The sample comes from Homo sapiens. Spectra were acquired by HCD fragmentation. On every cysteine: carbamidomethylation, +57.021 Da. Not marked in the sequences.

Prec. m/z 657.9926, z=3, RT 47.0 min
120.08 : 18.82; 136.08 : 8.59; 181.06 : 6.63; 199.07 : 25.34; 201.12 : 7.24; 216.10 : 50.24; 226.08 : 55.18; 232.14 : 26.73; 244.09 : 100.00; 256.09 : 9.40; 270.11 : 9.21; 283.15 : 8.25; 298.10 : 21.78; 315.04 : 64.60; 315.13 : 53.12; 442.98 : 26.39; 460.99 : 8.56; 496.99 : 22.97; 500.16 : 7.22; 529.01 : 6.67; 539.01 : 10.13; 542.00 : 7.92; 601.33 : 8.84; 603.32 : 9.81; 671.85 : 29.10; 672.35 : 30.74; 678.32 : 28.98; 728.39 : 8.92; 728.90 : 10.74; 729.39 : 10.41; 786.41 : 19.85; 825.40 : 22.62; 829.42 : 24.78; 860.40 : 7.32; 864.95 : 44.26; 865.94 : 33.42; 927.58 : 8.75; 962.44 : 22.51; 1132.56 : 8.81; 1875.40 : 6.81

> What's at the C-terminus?
It is arginine (R).

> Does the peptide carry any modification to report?
No, none.

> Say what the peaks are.
244.09,b2
226.08,b2-H2O
315.13,b3
216.10,a2
864.95,y16++
672.35,y12++ isotope
671.85,y12++
678.32,y6
232.14,y2
829.42,y15++
825.40,y7
962.44,y8
298.10,b3-NH3
120.08,imm F
728.90,y13++ isotope
728.39,y13++
1132.56,y10
136.08,imm Y
500.16,b5-NH3

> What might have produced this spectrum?
NEASDLPLGLHFGPYEGR, 0.99

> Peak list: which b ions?
b2 and b3.

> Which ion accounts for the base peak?
m/z 244.09 is identified as b2, representing the first 2 residues (NE), charge 1+.

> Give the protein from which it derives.
Histone-lysine N-methyltransferase PRDM7 (PRDM7, Q9NQW5), residues 262 to 279 (not unique: other genes encoding it, 1).

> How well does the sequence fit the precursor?
m/z (calc) = 657.9902; error = +3.7 ppm.